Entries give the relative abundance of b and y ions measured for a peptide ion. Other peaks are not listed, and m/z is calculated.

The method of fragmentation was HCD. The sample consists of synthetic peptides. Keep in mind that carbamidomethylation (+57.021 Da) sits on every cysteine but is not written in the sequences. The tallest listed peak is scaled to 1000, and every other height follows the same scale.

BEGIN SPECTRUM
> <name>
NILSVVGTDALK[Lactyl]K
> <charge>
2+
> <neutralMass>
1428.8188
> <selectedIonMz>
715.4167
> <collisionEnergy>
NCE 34
	(147.113, 128) (y1)
	(228.134, 1000) (b2)
	(341.218, 354) (b3)
	(347.229, 490) (y2)
	(428.250, 101) (b4)
	(460.313, 144) (y3)
	(527.319, 41) (b5)
	(531.350, 220) (y4)
	(646.377, 107) (y5)
	(747.425, 130) (y6)
	(804.446, 763) (y7)
	(899.483, 13) (b9)
	(903.515, 722) (y8)
	(1002.583, 216) (y9)
	(1089.615, 677) (y10)
	(1202.699, 479) (y11)
END SPECTRUM

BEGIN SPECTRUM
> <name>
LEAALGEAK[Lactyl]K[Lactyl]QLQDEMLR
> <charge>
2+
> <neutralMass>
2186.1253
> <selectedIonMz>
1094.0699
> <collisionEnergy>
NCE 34
	(175.119, 1000) (y1)
	(243.134, 521) (b2)
	(288.203, 308) (y2)
	(314.171, 864) (b3)
	(385.208, 395) (b4)
	(419.243, 198) (y3)
	(548.286, 604) (y4)
	(663.313, 248) (y5)
	(716.877, 188) (y10 2+)
	(791.372, 466) (y6)
	(904.456, 566) (y7)
	(1032.514, 430) (y8)
	(1232.630, 885) (y9)
	(1432.746, 637) (y10)
	(1503.784, 617) (y11)
	(1632.826, 347) (y12)
	(1689.848, 771) (y13)
END SPECTRUM

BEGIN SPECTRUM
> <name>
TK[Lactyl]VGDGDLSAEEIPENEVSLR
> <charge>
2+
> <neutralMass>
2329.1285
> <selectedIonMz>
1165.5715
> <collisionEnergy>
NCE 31
	(175.119, 142) (y1)
	(288.203, 87) (y2)
	(302.171, 377) (b2)
	(375.235, 189) (y3)
	(401.239, 245) (b3)
	(458.261, 78) (b4)
	(474.303, 46) (y4)
	(573.288, 325) (b5)
	(603.346, 74) (y5)
	(717.389, 90) (y6)
	(745.336, 61) (b7)
	(807.381, 55) (b15 2+)
	(846.432, 27) (y7)
	(858.420, 88) (b8)
	(943.484, 1000) (y8)
	(1016.490, 15) (b10)
	(1056.568, 126) (y9)
	(1185.611, 101) (y10)
	(1274.575, 38) (b12)
	(1314.654, 127) (y11)
	(1385.691, 85) (y12)
	(1387.659, 17) (b13)
	(1472.723, 211) (y13)
	(1757.855, 34) (y16)
	(1929.904, 7) (y18)
END SPECTRUM

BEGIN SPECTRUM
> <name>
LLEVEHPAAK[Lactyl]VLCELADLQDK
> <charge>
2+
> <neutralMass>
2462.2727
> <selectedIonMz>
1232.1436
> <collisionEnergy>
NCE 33
	(147.113, 796) (y1)
	(227.175, 1000) (b2)
	(262.140, 488) (y2)
	(356.218, 755) (b3)
	(390.198, 314) (y3)
	(455.286, 216) (b4)
	(503.282, 594) (y4)
	(580.819, 239) (b10 2+)
	(618.309, 528) (y5)
	(630.353, 633) (b11 2+)
	(689.346, 503) (y6)
	(721.388, 698) (b6)
	(802.430, 239) (y7)
	(889.478, 236) (b8)
	(960.515, 275) (b9)
	(1160.631, 554) (b10)
	(1259.699, 649) (b11)
	(1372.783, 365) (b12)
END SPECTRUM

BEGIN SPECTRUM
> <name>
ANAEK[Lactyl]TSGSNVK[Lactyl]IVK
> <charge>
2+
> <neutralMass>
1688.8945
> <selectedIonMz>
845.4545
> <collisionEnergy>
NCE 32
	(147.113, 329) (y1)
	(186.087, 849) (b2)
	(246.181, 302) (y2)
	(257.124, 609) (b3)
	(359.265, 260) (y3)
	(386.167, 309) (b4)
	(458.777, 6) (y8 2+)
	(552.817, 4) (y10 2+)
	(559.381, 413) (y4)
	(586.283, 148) (b5)
	(652.875, 17) (y11 2+)
	(658.450, 65) (y5)
	(666.326, 6) (b12 2+)
	(687.331, 48) (b6)
	(717.396, 21) (y12 2+)
	(722.868, 3) (b13 2+)
	(752.914, 6) (y13 2+)
	(772.493, 106) (y6)
	(774.363, 28) (b7)
	(809.936, 4) (y14 2+)
	(859.525, 214) (y7)
	(916.546, 382) (y8)
	(1003.578, 726) (y9)
	(1032.459, 8) (b10)
	(1104.626, 1000) (y10)
	(1131.528, 25) (b11)
	(1304.742, 339) (y11)
	(1331.644, 10) (b12)
	(1433.785, 84) (y12)
	(1444.728, 2) (b13)
	(1504.822, 20) (y13)
END SPECTRUM

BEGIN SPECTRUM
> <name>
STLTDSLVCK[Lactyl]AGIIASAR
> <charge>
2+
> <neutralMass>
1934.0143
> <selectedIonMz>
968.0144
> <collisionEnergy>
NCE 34
	(175.119, 309) (y1)
	(189.087, 215) (b2)
	(246.156, 127) (y2)
	(302.171, 110) (b3)
	(333.188, 359) (y3)
	(403.219, 131) (b4)
	(404.225, 687) (y4)
	(517.309, 651) (y5)
	(518.246, 86) (b5)
	(605.278, 130) (b6)
	(624.811, 14) (b11 2+)
	(630.393, 146) (y6)
	(687.415, 937) (y7)
	(718.362, 77) (b7)
	(758.452, 1000) (y8)
	(817.430, 53) (b8)
	(924.498, 14) (y17 2+)
	(958.568, 690) (y9)
END SPECTRUM

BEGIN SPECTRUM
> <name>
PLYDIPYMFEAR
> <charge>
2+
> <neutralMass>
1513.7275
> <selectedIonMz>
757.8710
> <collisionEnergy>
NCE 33
	(175.119, 207) (y1)
	(211.144, 315) (b2)
	(246.156, 103) (y2)
	(374.207, 65) (b3)
	(457.215, 21) (y7 2+)
	(489.234, 409) (b4)
	(522.267, 25) (y4)
	(602.318, 19) (b5)
	(653.308, 39) (y5)
	(816.371, 50) (y6)
	(913.424, 1000) (y7)
	(1026.508, 272) (y8)
	(1141.535, 192) (y9)
	(1304.598, 369) (y10)
	(1417.682, 90) (y11)
END SPECTRUM

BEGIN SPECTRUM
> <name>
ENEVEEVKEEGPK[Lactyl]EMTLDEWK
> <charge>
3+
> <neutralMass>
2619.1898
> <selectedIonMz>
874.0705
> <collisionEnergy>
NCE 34
	(147.113, 491) (y1)
	(244.093, 609) (b2)
	(333.192, 1000) (y2)
	(373.135, 765) (b3)
	(462.235, 359) (y3)
	(472.204, 149) (b4)
	(577.262, 448) (y4)
	(601.246, 130) (b5)
	(674.826, 285) (y10 2+)
	(690.346, 364) (y5)
	(703.337, 93) (y11 2+)
	(730.289, 117) (b6)
	(791.393, 620) (y6)
	(832.380, 66) (y13 2+)
	(896.427, 308) (y14 2+)
	(922.434, 829) (y7)
	(945.961, 269) (y15 2+)
	(1010.483, 140) (y16 2+)
	(1051.476, 956) (y8)
	(1075.004, 438) (y17 2+)
	(1086.495, 68) (b9)
	(1124.538, 198) (y18 2+)
	(1215.538, 139) (b10)
	(1251.593, 232) (y9)
	(1272.559, 92) (b11)
	(1348.645, 279) (y10)
	(1369.612, 99) (b12)
	(1405.667, 731) (y11)
	(1534.709, 282) (y12)
	(1663.752, 302) (y13)
	(1791.847, 114) (y14)
END SPECTRUM

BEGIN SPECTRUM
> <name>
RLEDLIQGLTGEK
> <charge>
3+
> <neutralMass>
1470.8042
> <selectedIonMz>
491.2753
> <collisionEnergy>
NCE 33
	(147.113, 108) (y1)
	(276.155, 31) (y2)
	(333.177, 154) (y3)
	(399.235, 21) (b3)
	(434.225, 241) (y4)
	(514.262, 903) (b4)
	(547.309, 41) (y5)
	(604.330, 340) (y6)
	(627.346, 1000) (b5)
	(732.389, 212) (y7)
	(740.430, 198) (b6)
	(925.510, 25) (b8)
END SPECTRUM

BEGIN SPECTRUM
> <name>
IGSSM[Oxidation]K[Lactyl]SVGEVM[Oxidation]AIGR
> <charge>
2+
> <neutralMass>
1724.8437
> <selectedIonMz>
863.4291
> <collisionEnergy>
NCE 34
	(171.113, 59) (b2)
	(175.119, 1000) (y1)
	(232.140, 48) (y2)
	(258.145, 114) (b3)
	(416.262, 67) (y4)
	(791.408, 249) (y7)
	(935.450, 181) (b9)
	(1551.739, 176) (b15)
END SPECTRUM

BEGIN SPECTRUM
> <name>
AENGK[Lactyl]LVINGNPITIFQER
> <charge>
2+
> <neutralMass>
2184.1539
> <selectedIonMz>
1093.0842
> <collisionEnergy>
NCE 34
	(175.119, 211) (y1)
	(201.087, 72) (b2)
	(304.162, 69) (y2)
	(372.151, 41) (b4)
	(432.220, 155) (y3)
	(579.289, 497) (y4)
	(640.336, 30) (b12 2+)
	(692.373, 185) (y5)
	(793.420, 288) (y6)
	(906.504, 36) (y7)
	(1003.557, 771) (y8)
	(1117.600, 132) (y9)
	(1174.621, 553) (y10)
	(1288.664, 910) (y11)
	(1401.749, 1000) (y12)
	(1500.817, 547) (y13)
	(1613.901, 274) (y14)
END SPECTRUM

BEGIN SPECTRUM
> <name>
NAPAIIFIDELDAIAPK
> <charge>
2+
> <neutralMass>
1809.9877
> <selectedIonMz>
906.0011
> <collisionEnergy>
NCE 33
	(147.113, 297) (y1)
	(186.087, 414) (b2)
	(244.166, 788) (y2)
	(283.140, 474) (b3)
	(315.203, 750) (y3)
	(354.177, 662) (b4)
	(428.287, 156) (y4)
	(467.261, 362) (b5)
	(499.324, 301) (y5)
	(580.345, 96) (b6)
	(614.351, 173) (y6)
	(727.414, 136) (b7)
	(727.435, 136) (y7)
	(856.477, 137) (y8)
	(971.504, 517) (y9)
	(1084.567, 537) (b10)
	(1084.589, 537) (y10)
	(1231.657, 1000) (y11)
	(1344.741, 639) (y12)
	(1457.825, 104) (y13)
END SPECTRUM